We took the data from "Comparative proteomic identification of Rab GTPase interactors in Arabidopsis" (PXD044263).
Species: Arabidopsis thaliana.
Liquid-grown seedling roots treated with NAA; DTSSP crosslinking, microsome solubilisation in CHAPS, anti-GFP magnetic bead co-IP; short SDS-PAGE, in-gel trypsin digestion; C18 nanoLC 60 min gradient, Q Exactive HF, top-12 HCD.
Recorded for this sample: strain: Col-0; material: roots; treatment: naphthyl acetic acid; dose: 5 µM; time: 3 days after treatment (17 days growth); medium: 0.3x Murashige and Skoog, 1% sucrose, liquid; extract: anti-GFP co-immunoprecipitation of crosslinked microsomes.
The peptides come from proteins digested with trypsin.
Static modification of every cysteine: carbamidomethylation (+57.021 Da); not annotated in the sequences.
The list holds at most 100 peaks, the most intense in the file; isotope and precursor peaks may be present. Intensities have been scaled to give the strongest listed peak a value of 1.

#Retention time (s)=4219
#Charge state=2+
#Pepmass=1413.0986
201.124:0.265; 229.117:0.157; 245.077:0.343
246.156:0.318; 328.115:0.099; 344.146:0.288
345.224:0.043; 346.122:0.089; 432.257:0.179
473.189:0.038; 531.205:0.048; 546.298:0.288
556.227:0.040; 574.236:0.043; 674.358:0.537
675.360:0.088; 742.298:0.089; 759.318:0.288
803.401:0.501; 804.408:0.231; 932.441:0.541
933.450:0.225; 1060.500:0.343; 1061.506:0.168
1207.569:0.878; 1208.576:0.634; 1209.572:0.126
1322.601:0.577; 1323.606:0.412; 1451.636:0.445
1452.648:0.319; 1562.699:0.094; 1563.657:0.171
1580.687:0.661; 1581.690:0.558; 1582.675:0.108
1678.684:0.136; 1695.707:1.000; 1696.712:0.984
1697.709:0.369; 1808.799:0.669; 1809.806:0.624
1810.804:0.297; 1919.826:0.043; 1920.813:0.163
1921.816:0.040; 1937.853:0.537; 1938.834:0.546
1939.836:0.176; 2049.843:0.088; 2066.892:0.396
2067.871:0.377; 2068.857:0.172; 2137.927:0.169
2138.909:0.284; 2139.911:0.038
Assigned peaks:
201.124 a2
229.117 b2
245.077 int DE
246.156 y2
328.115 int DET-H2O
344.146 b3
345.224 y3
346.122 int DET
432.257 y4
473.189 b4
546.298 y5
556.227 b5-H2O
574.236 b5
674.358 y6
675.360 y6 isotope
742.298 b7-NH3
759.318 b7
803.401 y7
804.408 y7 isotope
932.441 y8
933.450 y8 isotope
1060.500 y9
1061.506 y9 isotope
1207.569 y10
1208.576 y10 isotope
1209.572 y10 2nd isotope
1322.601 y11
1323.606 y11 isotope
1451.636 y12
1452.648 y12 isotope
1563.657 y13-NH3
1580.687 y13
1581.690 y13 isotope
1678.684 y14-NH3
1695.707 y14
1696.712 y14 isotope
1697.709 y14 2nd isotope
1808.799 y15
1809.806 y15 isotope
1810.804 y15 2nd isotope
1919.826 y16-H2O
1920.813 y16-NH3
1921.816 y16-NH3 isotope
1937.853 y16
2049.843 y17-NH3
2066.892 y17
2137.927 y18
Call: DLDETNAEELDEEDFQEEQNSVAR (0.99)
Modifications: none | Chemical formula: C114H173N31O53 | Calculated mass: 2824.1795 Da | Intensity explained: 89% | Neutral mass: 2824.183 Da | Stretches of unproven order: D1-L2, A23-R24